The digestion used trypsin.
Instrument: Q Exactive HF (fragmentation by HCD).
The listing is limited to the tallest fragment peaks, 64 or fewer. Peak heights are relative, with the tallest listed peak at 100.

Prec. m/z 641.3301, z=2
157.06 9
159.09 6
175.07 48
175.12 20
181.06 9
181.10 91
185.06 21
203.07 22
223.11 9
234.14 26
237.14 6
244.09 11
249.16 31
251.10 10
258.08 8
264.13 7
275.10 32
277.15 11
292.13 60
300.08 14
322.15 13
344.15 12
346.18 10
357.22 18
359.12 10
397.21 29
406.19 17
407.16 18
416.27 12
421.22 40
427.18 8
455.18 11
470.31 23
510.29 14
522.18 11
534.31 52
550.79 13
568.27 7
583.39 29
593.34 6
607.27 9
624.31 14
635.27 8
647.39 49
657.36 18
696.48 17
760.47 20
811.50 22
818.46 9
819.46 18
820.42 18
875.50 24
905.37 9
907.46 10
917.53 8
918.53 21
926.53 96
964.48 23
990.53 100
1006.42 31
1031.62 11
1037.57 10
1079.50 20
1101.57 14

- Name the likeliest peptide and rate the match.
  YQDDLLIVM[+15.9949]R [confident]

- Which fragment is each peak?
  175.12 is y1, 264.13 is a2, 275.10 is b2-NH3, 292.13 is b2, 322.15 is y2, 344.15 is internal DDL, 357.22 is y3-CH4SO, 359.12 is internal QDD, 407.16 is b3, 421.22 is y3, 470.31 is y4-CH4SO, 522.18 is b4, 534.31 is y4, 550.79 is y9-H2O 2+, 583.39 is y5-CH4SO, 607.27 is a5, 635.27 is b5, 647.39 is y5, 696.48 is y6-CH4SO, 760.47 is y6, 811.50 is y7-CH4SO, 875.50 is y7, 926.53 is y8-CH4SO, 990.53 is y8, 1101.57 is y9-NH3

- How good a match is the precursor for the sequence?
  That is an error of +1.7 ppm, since the calculated m/z is 641.3290.

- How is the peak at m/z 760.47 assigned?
  What appears at m/z 760.47 is y6, namely the last 6 residues (LLIVMR), charge 1+.

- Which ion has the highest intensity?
  That's y8 at m/z 990.53, in other words the last 8 residues (DDLLIVMR), charge 1+.